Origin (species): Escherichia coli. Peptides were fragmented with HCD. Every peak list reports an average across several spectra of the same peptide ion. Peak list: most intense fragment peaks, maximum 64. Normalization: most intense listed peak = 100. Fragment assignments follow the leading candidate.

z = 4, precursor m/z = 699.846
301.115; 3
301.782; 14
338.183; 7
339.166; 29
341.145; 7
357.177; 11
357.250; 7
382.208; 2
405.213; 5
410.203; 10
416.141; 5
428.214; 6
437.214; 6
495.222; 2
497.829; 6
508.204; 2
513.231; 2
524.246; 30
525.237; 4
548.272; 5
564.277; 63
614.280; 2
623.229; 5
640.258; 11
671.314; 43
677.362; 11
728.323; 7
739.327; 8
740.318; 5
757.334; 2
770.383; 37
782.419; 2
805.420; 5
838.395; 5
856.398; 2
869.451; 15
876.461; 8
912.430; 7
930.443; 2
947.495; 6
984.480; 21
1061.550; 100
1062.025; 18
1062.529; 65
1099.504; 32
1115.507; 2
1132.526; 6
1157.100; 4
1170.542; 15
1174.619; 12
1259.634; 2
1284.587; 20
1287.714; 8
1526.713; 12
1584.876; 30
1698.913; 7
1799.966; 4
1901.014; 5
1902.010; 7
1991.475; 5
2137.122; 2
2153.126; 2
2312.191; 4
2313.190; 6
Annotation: 338.183 [y2], 564.277 [y4], 677.362 [y5], 805.420 [y6], 876.461 [y7], 947.495 [y8], 1174.619 [y10], 1287.714 [y11], 405.213 [b3], 1132.526 [b10], 728.323 [b6-NH3], 1115.507 [b10-NH3], 341.145 [internal PQD], 513.231 [internal PQDAT], 614.280 [internal PQDATT]
Putative IDs:
#1 LYQPQDATTNPS[Phospho]LILNAAQIPEYR, 0.35
#2 LYQPQDAT[Phospho]TNPSLILNAAQIPEYR, 0.30
#3 LYQPQDATT[Phospho]NPSLILNAAQIPEYR, 0.15
#4 LY[Phospho]QPQDATTNPSLILNAAQIPEYR, 0.05
The fragments leave the site open.
From protein: Transaldolase B (talB, P0A870); Species: Escherichia coli